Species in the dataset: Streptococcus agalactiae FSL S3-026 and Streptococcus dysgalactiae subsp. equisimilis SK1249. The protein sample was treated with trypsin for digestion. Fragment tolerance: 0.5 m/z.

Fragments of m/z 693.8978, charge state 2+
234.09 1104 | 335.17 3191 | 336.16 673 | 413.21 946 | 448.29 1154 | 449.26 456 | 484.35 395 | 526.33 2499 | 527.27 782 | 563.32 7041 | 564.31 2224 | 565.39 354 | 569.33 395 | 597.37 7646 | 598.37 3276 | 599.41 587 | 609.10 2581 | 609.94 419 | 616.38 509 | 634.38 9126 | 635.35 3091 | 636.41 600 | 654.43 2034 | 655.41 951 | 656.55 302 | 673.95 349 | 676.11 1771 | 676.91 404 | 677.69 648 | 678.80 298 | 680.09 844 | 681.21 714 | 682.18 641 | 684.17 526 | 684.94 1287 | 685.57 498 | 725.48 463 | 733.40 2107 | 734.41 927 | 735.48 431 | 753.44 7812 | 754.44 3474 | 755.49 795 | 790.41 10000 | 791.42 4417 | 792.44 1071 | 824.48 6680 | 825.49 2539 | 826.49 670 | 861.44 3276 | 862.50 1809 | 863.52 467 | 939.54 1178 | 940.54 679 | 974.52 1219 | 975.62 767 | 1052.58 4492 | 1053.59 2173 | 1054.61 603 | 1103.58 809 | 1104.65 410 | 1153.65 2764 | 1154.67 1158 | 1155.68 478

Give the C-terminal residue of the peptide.
Lysine, i.e. K.

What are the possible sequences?
AVIELAGVADITSK 99%

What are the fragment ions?
234.09 → y2
335.17 → y3
448.29 → y4
563.32 → y5
634.38 → y6
733.40 → y7
790.41 → y8
861.44 → y9
974.52 → y10
1103.58 → y11
609.10 → y12++
413.21 → b4
526.33 → b5
597.37 → b6
654.43 → b7
753.44 → b8
824.48 → b9
939.54 → b10
1052.58 → b11
1153.65 → b12
616.38 → y6-H2O
569.33 → a6
725.48 → a8
684.94 → parent-H2O++
449.26 → y4 13C
527.27 → b5 13C
564.31 → y5 13C
598.37 → b6 13C
635.35 → y6 13C
655.41 → b7 13C
734.41 → y7 13C
754.44 → b8 13C
791.42 → y8 13C
825.49 → b9 13C
862.50 → y9 13C
940.54 → b10 13C
975.62 → y10 13C
1053.59 → b11 13C
1104.65 → y11 13C
1154.67 → b12 13C

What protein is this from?
Small ribosomal subunit protein uS5 (rpsE, Q8E7S4, Streptococcus agalactiae), residues 112 to 125.

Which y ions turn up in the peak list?
y2, y3, y4, y5, y6, y7, y8, y9, y10, y11 and y12.